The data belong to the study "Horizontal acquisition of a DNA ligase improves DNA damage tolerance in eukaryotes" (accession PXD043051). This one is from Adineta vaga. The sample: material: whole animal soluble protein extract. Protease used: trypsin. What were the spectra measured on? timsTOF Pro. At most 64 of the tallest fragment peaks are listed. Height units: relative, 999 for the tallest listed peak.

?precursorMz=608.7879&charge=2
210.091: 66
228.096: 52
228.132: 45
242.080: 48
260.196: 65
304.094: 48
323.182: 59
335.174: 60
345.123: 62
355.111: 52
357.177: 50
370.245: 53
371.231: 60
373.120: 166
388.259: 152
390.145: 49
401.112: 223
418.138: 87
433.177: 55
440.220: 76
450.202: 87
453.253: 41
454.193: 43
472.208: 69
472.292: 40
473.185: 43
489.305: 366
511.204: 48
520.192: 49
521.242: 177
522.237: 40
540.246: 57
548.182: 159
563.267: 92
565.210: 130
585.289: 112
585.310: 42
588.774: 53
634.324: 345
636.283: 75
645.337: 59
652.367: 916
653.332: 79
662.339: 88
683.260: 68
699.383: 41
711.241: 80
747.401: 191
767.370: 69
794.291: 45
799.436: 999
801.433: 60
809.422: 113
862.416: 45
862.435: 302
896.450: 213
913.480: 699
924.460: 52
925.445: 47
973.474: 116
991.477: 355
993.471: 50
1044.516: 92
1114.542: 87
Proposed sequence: N[Deamidated]GMNFYTQLK
Probability correct: 0.95
Other contenders: n/a
PTMs: deamidation on N1 | Precursor mass error: +1.5 ppm | Backbone bonds with an ion: 7 of 9
Peak annotations: 260.20 [y2] | 304.09 [b3] | 370.25 [y3-H2O] | 371.23 [y3-NH3] | 388.26 [y3] | 390.15 [a4] | 401.11 [b4-NH3] | 418.14 [b4] | 489.31 [y4] | 540.25 [int(FYTQ)] | 548.18 [b5-NH3] | 565.21 [b5] | 652.37 [y5] | 711.24 [b6-NH3] | 799.44 [y6] | 896.45 [y7-NH3] | 913.48 [y7] | 1044.52 [y8]